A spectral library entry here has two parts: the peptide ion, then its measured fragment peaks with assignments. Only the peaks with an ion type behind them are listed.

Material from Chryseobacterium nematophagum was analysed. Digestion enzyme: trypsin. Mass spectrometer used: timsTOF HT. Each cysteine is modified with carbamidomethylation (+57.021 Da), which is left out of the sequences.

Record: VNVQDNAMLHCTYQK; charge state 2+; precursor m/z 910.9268
* 438.234/0.010 = y3
* 539.282/0.021 = y4
* 556.268/0.017 = b5
* 699.312/0.037 = y5
* 741.357/0.031 = b7
* 836.373/0.064 = y6
* 872.391/0.020 = b8
* 901.924/0.012 = precursor-H2O²⁺
* 949.457/0.045 = y7
* 1080.496/0.026 = y8
* 1122.540/0.011 = b10
* 1265.575/0.023 = y10
* 1380.608/0.031 = y11
* 1491.650/0.021 = y12-NH3
* 1508.667/0.091 = y12
* 1607.735/0.066 = y13
* 1674.731/0.017 = b14
* 1820.847/1.000 = precursor
Reliability: 0.99

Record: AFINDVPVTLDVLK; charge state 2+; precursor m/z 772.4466
* 442.229/0.037 = int. INDV
* 446.232/0.033 = b4
* 474.298/0.034 = y4
* 490.233/0.056 = int. FIND
* 526.286/0.051 = int. PVTLD
* 561.268/0.163 = b5
* 625.361/0.042 = int. PVTLDV
* 688.422/0.061 = y6
* 763.934/0.033 = precursor-NH3²⁺
* 787.487/0.055 = y7
* 884.545/1.000 = y8
* 983.619/0.141 = y9
* 1098.643/0.093 = y10
* 1212.685/0.202 = y11
Reliability: 0.99

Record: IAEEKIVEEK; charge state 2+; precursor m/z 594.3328
* 258.147/0.072 = y2-H2O
* 276.152/0.071 = y2
* 314.169/0.094 = b3
* 387.190/0.063 = y3-H2O
* 405.205/0.060 = y3
* 443.215/0.065 = b4
* 502.265/0.134 = y8²⁺
* 504.264/0.182 = y4
* 537.789/0.604 = y9²⁺
* 571.313/0.186 = b5
* 585.322/0.201 = precursor-H2O²⁺
* 599.344/0.090 = y5-H2O
* 617.350/0.230 = y5
* 656.401/0.079 = a6
* 684.392/0.087 = b6
* 745.441/0.251 = y6
* 874.489/0.079 = y7
* 985.519/0.109 = y8-H2O
* 1003.530/0.469 = y8
* 1074.574/0.452 = y9
* 1187.652/1.000 = precursor
Reliability: 0.99

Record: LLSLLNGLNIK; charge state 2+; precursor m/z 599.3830
* 227.176/0.037 = b2
* 285.155/0.031 = int. LNG
* 296.200/0.039 = b3-H2O
* 314.206/0.032 = b3
* 357.210/0.047 = y3-NH3
* 374.237/0.053 = y3
* 398.238/0.018 = int. LLNG
* 399.196/0.019 = int. NGLN
* 409.285/0.030 = b4-H2O
* 487.318/0.028 = y4
* 544.344/0.074 = y5
* 641.360/0.061 = y6-NH3
* 658.388/0.650 = y6
* 754.439/0.044 = y7-NH3
* 771.474/0.608 = y7
* 884.554/0.240 = y8
* 953.570/0.070 = y9-H2O
* 954.554/0.033 = y9-NH3
* 971.591/1.000 = y9
* 1066.656/0.065 = y10-H2O
* 1084.673/0.060 = y10
* 1085.680/0.076 = y10 iso1
Reliability: 0.99

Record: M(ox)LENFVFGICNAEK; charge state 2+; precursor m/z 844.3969
* 261.127/0.073 = b2
* 390.166/0.199 = b3
* 443.222/0.076 = y4-H2O
* 461.239/0.091 = y4
* 504.216/0.181 = b4
* 587.286/0.133 = b5-CH4SO
* 621.265/0.382 = y5
* 623.284/0.119 = a5
* 634.256/0.079 = b5-NH3
* 651.284/0.366 = b5
* 705.328/0.117 = y12-H2O²⁺
* 722.357/0.078 = a6
* 733.318/0.120 = b6-NH3
* 734.354/0.112 = y6
* 750.351/0.242 = b6
* 791.370/0.745 = y7
* 880.392/0.087 = b7-NH3
* 938.440/1.000 = y8
* 1037.508/0.461 = y9
* 1184.585/0.150 = y10
* 1298.625/0.200 = y11
* 1427.664/0.202 = y12
* 1687.793/0.955 = precursor
Reliability: 0.99